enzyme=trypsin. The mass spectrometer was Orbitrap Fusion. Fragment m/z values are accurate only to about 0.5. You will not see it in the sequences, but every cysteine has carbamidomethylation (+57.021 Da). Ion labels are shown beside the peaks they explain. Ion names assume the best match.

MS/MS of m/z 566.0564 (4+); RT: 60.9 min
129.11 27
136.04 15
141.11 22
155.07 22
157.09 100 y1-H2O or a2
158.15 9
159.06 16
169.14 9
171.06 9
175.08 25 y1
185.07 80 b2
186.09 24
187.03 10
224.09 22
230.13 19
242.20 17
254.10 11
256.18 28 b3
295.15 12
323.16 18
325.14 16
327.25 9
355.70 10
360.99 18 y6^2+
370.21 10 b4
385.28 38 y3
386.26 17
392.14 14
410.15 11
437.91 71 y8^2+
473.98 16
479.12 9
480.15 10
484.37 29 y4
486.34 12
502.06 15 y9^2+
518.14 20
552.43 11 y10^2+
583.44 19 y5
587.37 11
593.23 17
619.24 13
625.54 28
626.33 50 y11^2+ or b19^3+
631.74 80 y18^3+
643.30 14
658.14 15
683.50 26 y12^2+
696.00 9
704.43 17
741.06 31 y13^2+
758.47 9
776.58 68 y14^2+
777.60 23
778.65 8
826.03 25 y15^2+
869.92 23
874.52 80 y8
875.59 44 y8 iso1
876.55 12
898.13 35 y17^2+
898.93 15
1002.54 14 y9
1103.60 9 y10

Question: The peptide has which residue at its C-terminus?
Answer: The residue is arginine (R).

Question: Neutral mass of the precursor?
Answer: With 1.00728 as the proton mass, (m/z − 1.00728) × 4 = 2260.196 Da.

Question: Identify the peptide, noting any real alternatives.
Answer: ALANPGSVADDFTKPGHVVPLR
Confidence: 99%

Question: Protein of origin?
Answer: Riboflavin biosynthesis protein RibBA (ribAB, I7GAE8), residues 111 to 132.

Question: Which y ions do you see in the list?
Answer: y1, y3, y4, y5, y6, y8, y9, y10, y12, y13, y14, y15, y17 and y18.

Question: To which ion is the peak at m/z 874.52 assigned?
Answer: The ion y8 gives the peak at m/z 874.52; it corresponds to the last 8 residues (PGHVVPLR), charge 1+.

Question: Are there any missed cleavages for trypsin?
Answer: No.